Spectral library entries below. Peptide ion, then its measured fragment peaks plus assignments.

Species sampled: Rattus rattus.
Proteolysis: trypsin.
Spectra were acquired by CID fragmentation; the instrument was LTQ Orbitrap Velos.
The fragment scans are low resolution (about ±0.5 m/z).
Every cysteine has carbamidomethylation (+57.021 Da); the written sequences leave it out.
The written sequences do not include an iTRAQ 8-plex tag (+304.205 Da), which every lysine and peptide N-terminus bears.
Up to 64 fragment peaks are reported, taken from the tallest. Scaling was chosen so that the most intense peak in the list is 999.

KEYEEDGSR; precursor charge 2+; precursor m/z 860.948
254.28 56
301.25 54 y3-H2O
319.24 705 y3
320.27 58
434.21 175 y4
545.31 112 y5-H2O
563.21 230 y5
564.38 54 y5 M+1
692.30 65 y6
700.14 118
702.15 55
736.61 73
737.60 327 b1
738.67 84 b1 M+1
741.96 74
750.73 186
751.80 450
752.50 187
778.30 66
779.73 78
796.48 233
797.42 63
802.80 74
812.02 73
822.02 58
824.53 72
825.53 56
828.18 73
831.14 145
866.73 132 b2
966.53 176
967.57 88
984.46 409 y8
985.50 144 y8 M+1
994.52 57
1029.76 53 b3
1098.55 123
1158.70 189 b4
1159.78 96 b4 M+1
1184.58 112
1185.69 54
1198.51 61
1287.74 180 b5
1398.72 116
1399.72 88
1401.80 114
1402.74 790 b6
1403.73 477 b6 M+1
1415.74 80
1416.71 999
1417.74 574
1484.86 58
1500.69 107
1501.82 70
1502.73 217
1503.69 147
1556.93 92
1558.80 80
1559.73 60
1561.83 58
1574.81 62
1576.80 70
1578.80 90
1579.87 62
Posterior probability: 99%

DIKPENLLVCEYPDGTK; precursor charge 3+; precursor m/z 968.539
420.32 316 b1
451.38 97 y1
483.28 77 b3++
533.35 95 b2
609.45 400 y3
610.48 68 y3 M+1
653.38 192 b6++
654.06 67
696.13 137
709.91 407 b7++
710.64 228
724.50 76 y4
744.61 99
752.70 93
766.48 543 b8++
767.16 377
803.55 92 y5-H2O
816.30 678 b9++
817.23 106
820.91 101
821.62 999 y5
822.59 340 y5 M+1
823.60 63
850.79 119
858.58 63
882.21 72
896.04 94 b10++
896.81 143
905.71 84
914.88 232
915.77 145
928.85 68
937.74 90 a3
965.76 108 b3
984.64 227 y6
985.69 80 y6 M+1
1028.40 234
1029.23 89
1042.36 679 b12++
1043.25 207
1095.69 68 y7-H2O
1112.60 72
1113.71 137 y7
1114.61 97 y7 M+1
1148.04 92 b14++
1148.92 228
1227.65 81
1228.94 72
1233.79 114 y16-H2O++
1242.94 145 y16++
1243.72 64
1256.64 100 y8-NH3
1273.65 334 y8
1274.58 177 y8 M+1
1291.92 65
1300.43 310
1301.32 194
1342.54 67
1343.46 135
1372.69 195 y9
1373.69 118 y9 M+1
1382.15 65
1531.93 67 b8
1630.97 93 b9
Posterior probability: 99%

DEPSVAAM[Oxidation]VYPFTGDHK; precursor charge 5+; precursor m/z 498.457
368.61 11
369.45 22
401.61 18
404.60 11
407.71 26
418.37 21
420.39 25 b1
423.92 14
431.60 10
446.72 57
451.37 13
452.56 43
455.86 55
462.07 33
529.23 21
544.30 12
549.26 95 b2
552.42 192 b8-H2O++
553.39 999 y7++ or y12+++
557.33 18
558.39 10
559.36 11
561.35 46 b8++
586.07 31
587.79 10
601.73 85 b9-H2O++
602.37 24
610.87 90 b9++
614.88 12
634.96 27 y8++
647.53 61
664.46 25
672.44 26
673.46 12
684.60 42
Posterior probability: 99%

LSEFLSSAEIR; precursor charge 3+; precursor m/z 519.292
175.08 59 y1
199.12 27
261.21 26
288.26 142 y2
305.39 20
308.91 29
313.74 26
322.94 33
331.91 95 y6++
370.50 39
377.28 62
379.33 50
388.29 56 y7++
391.31 361 b4++
417.32 305 y3
418.35 291
419.39 20
433.72 21
434.35 24
443.92 42
447.91 742 b5++
452.91 83 y8-H2O++
461.72 29 y8++
462.35 31
475.29 23
477.32 59 a2
482.46 152 b6-H2O++
487.32 51 b2-H2O
488.29 494 y4
489.29 102 y4 M+1
491.42 389 b6++
525.90 128 b7-H2O++
534.95 50 b7++
552.17 24
557.16 33
561.44 344
570.34 103
575.33 449 y5
576.28 102 y5 M+1
616.54 47
626.33 681
627.33 176
633.39 34
634.48 688 b3
635.41 175 b3 M+1
644.32 64
645.44 26
662.40 999 y6
663.39 255 y6 M+1
672.35 31
691.58 124 b10++
739.49 100
740.52 29
757.48 92 y7-H2O
758.48 29
775.48 134 y7
776.49 34 y7 M+1
780.64 41
781.50 908 b4
782.50 260 b4 M+1
894.56 147 b5
895.54 60 b5 M+1
904.54 30 y8-H2O
963.68 24
Posterior probability: 99%

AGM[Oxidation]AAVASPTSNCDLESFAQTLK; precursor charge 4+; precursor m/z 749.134
274.87 56
326.30 94
361.91 180
411.36 315 b6++
433.36 73
446.75 212
447.40 106
451.39 433 y1
452.41 84 y1 M+1
481.45 65
490.40 139
548.39 467
549.35 58
564.45 286 y2
565.53 60 y2 M+1
580.37 122 b3
651.33 182 b4
655.84 56
664.27 86
665.51 193 y3
666.65 156
672.73 93
692.68 75
695.11 63
699.26 67
701.89 110
718.67 83
722.45 451 b5
723.49 109 b5 M+1
770.11 58 b13++
773.02 169
774.30 70
793.58 103 y4
799.17 141
804.77 63
805.40 155
810.82 87
813.83 97
816.43 70
821.54 290 b6
822.55 112 b6 M+1
836.81 85
842.83 76
864.65 62 y5
865.69 87 y12++
891.65 71
892.59 237 b7
893.70 74 b7 M+1
940.21 77
959.70 86 y14++
974.30 69
979.66 218 b8
980.59 116 b8 M+1
995.75 105
999.45 91
1000.16 56
1005.36 56
1008.24 999 y15++
1009.20 224
1051.82 415 y16++
1052.69 154
1086.98 132 y17++
1087.71 187
1136.82 64 y18++
Posterior probability: 99%

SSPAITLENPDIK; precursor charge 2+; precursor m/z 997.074
374.31 143
392.31 131 b1
443.31 87
451.40 543 y1
452.35 95 y1 M+1
461.33 269 b2-H2O
479.32 284 b2
558.37 116 b3-H2O
564.44 941 y2
565.44 219 y2 M+1
619.41 120 a4
647.47 377 b4
648.50 93 b4 M+1
732.55 181 a5
760.57 625 b5
761.55 163 b5 M+1
776.59 656 y4
777.63 203 y4 M+1
843.61 198 b6-H2O
861.59 248 b6
862.63 87 b6 M+1
890.60 402 y5
891.59 122 y5 M+1
955.71 91
956.72 244 b7-H2O
957.70 92 b7-H2O M+1
964.43 313
965.31 128
1019.64 192 y6
1103.69 588 b8
1104.68 247 b8 M+1
1132.63 228 y7
1199.62 113 b9-H2O
1216.96 110
1217.69 783 b9
1218.69 449 b9 M+1
1219.74 112
1233.74 480 y8
1234.73 284 y8 M+1
1346.77 137 y9
1428.90 90
1429.76 804 b11
1430.73 572 b11 M+1
1431.73 195
1514.83 490 y11
1515.83 428 y11 M+1
1516.86 115
1542.83 335 b12
1543.83 321 b12 M+1
1601.89 229 y12
1602.88 149 y12 M+1
1670.87 109
1671.91 114
1687.87 105
1688.90 999
1689.91 785
1690.89 264
1772.92 122
1773.98 156
1775.02 303
1775.99 232
1777.03 100
1849.15 89
1851.19 102
Posterior probability: 99%